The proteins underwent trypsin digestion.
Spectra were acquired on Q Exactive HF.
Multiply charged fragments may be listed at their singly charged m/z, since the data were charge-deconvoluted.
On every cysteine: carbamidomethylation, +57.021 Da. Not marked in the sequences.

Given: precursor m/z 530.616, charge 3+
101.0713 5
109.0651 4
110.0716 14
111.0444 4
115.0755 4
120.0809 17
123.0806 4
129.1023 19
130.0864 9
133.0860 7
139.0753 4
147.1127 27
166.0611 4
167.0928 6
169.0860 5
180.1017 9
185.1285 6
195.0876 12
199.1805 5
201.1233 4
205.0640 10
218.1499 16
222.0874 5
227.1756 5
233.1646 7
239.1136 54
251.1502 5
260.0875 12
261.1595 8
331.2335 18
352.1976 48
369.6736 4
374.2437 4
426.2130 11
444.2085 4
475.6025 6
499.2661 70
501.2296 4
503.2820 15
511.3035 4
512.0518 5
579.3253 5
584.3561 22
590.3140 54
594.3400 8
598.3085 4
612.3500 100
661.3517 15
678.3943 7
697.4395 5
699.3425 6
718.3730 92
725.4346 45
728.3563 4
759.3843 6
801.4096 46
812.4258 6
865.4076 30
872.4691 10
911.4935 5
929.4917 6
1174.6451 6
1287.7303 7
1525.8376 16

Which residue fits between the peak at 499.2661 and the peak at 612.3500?
gap=113.0839; residue=leucine or isoleucine (L/I); residue mass=113.0841

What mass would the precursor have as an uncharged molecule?
Taking the proton mass 1.00728 off the m/z and then multiplying by 3 gives 1588.826 Da.

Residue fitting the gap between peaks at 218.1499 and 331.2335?
The spacing of 113.0836 matches leucine or isoleucine (L/I), whose residue mass is 113.0841.

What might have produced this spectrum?
THIFIIM[Oxidation]GASGDLAK
Confidence: 99%

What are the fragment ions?
147.1127 -> y1, 218.1499 -> y2, 331.2335 -> y3, 503.2820 -> y5, 590.3140 -> y6, 661.3517 -> y7, 718.3730 -> y8, 865.4076 -> y9, 239.1136 -> b2, 352.1976 -> b3, 499.2661 -> b4, 612.3500 -> b5, 725.4346 -> b6, 872.4691 -> b7, 929.4917 -> b8, 129.1023 -> y1-H2O, 130.0864 -> y1-NH3, 201.1233 -> y2-NH3, 801.4096 -> y9-CH4SO, 1174.6451 -> y12-CH4SO, 1287.7303 -> y13-CH4SO, 594.3400 -> b5-H2O, 584.3561 -> a5, 697.4395 -> a6, 185.1285 -> internal LA, 199.1805 -> internal II-CO, 205.0640 -> internal M[Oxidation]G, 227.1756 -> internal II, 233.1646 -> internal IF-CO, 251.1502 -> internal HI, 260.0875 -> internal SGD, 261.1595 -> internal IF, 374.2437 -> internal IFI, 511.3035 -> internal HIFI, 110.0716 -> Imm-H, 120.0809 -> Imm-F

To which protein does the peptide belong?
Glucose-6-phosphate 1-dehydrogenase (G6PD, P11413), residues 31 to 45.

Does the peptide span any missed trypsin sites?
Zero missed sites.